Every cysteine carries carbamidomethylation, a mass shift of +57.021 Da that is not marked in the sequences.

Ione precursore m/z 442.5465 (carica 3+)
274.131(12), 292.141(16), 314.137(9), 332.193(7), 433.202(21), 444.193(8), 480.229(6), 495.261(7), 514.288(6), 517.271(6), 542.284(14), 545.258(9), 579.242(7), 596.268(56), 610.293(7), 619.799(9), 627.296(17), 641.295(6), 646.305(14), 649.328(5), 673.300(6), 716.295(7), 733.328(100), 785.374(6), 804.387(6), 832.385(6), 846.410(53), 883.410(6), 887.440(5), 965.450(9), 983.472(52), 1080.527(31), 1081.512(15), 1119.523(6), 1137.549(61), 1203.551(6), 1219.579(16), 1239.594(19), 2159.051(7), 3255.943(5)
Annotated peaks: int GPH = 292.141 | y3 = 433.202 | b5 = 480.229 | y4-NH3 = 579.242 | y4 = 596.268 | y10(2+) = 619.799 | y5-NH3 = 716.295 | y5 = 733.328 | y6 = 846.410 | y7-H2O = 965.450 | y7 = 983.472 | y8 = 1080.527 | y9-H2O = 1119.523 | y9 = 1137.549
First choice: STGPHLHYEER
Estimated confidence: 99%
Theoretical neutral mass: 1324.6160 Da; Precursor mass error: +1.2 ppm; Explained intensity: 65%; Cleavages seen: 8 of 10; Observed mass: 1324.618 Da; Order not shown by the fragments: E9-R11
Probably co-isolated: HGHVGGTWYANK, charge 3, m/z 442.88; its peaks: y3 = 332.193 | b6 = 545.258 | b7 = 646.305 | b8 = 832.385

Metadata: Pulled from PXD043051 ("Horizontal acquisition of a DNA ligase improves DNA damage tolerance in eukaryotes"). The biological source of the sample is Adineta vaga. The sample: material: whole animal soluble protein extract. Digestion was done with trypsin. The mass spectrometer used for acquisition was timsTOF Pro.